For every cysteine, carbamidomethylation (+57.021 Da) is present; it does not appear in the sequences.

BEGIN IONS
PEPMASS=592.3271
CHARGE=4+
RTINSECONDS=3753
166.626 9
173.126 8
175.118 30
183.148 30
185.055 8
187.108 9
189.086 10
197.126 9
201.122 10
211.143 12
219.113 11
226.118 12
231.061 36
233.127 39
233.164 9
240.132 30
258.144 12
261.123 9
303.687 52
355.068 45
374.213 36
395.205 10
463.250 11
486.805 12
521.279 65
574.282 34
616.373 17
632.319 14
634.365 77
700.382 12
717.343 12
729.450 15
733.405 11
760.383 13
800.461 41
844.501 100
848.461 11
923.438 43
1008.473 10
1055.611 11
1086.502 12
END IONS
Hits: {"EAYKKNEAAFLEKPILFAGAR": "high"}
Modifications: none
Molecular formula: C110H172N28O30
Mass error: -0.1 ppm
Share of listed intensity explained: 33%
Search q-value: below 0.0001
Neutral mass: 2365.279 Da
Stretches of unproven order: E1-E12, P14-I15, A18-A20
Annotation:
- y8, 844.501
- y6, 634.365
- y5, 521.279
- y4, 374.213
- y1, 175.118
- y9^2+, 486.805

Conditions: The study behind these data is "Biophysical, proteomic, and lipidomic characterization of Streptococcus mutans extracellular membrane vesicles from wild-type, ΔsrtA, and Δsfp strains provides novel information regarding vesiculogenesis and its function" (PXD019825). organism=Streptococcus mutans serotype C. Proteolysis: trypsin. The instrument used was Q Exactive HF.